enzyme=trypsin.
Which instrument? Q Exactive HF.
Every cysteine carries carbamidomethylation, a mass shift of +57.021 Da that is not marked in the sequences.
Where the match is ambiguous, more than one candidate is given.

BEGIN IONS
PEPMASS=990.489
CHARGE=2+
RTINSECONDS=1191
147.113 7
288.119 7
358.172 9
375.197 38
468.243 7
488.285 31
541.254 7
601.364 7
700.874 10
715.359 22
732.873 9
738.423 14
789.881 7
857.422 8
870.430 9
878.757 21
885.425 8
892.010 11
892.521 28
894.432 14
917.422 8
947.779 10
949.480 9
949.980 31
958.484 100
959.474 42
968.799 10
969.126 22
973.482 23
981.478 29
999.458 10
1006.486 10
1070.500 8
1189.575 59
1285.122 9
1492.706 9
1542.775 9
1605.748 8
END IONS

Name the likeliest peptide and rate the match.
{"AESLDKAM[Oxidation]AHGDHIINNK": 0.90}

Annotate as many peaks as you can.
147.113 = y1; 288.119 = b3; 358.172 = y3-NH3; 375.197 = y3; 488.285 = y4; 601.364 = y5; 700.874 = y13-CH4SO++; 715.359 = b7; 732.873 = y13++; 738.423 = y6; 917.422 = b17++; 958.484 = precursor-CH4SO++; 981.478 = precursor-H2O++; 1070.500 = b10; 1492.706 = b14; 1605.748 = b15

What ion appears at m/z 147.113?
The peak at m/z 147.113 comes from y1, that is, the last residue (K), charge 1+.

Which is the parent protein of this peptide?
RRM domain-containing protein (100120768, A0A7M7LRB5), residues 107 to 124.

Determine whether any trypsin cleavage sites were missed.
The peptide has 1, after K6.

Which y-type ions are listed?
y1, y3, y4, y5, y6 and y13.